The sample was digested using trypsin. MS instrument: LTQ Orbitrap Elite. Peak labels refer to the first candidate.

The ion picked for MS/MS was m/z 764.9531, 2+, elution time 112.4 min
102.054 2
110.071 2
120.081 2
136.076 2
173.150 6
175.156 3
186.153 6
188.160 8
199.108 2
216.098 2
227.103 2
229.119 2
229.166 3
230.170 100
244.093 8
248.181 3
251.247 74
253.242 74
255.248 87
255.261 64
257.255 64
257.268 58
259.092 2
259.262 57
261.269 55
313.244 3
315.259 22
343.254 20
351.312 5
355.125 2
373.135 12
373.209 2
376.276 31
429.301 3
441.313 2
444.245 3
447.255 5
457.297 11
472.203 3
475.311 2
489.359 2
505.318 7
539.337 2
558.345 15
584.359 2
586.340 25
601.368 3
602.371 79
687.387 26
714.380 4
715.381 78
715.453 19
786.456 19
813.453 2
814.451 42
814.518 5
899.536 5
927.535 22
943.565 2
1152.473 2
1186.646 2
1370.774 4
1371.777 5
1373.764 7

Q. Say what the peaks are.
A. whole tag 230.170, y3 602.371, b4 715.381, b5 814.451, y1 376.276, a4 687.387, b3 586.340, a1 315.259, b6 927.535, b1 343.254, y4 715.453, a5 786.456, a3 558.345, internal-NEE 373.135, b2 457.297, y2 505.318, a6 899.536, y5 814.518, internal-NEEV 472.203, a2 429.301, internal-NEE-H2O 355.125, y6 943.565, y8 1186.646, imm(E) 102.054, y3-H2O 584.359

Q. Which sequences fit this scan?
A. [TMT6plex]-LNEEVLPEK[TMT6plex]
Estimated probability: 0.99
Close rivals: -

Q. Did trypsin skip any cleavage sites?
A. No missed cleavages.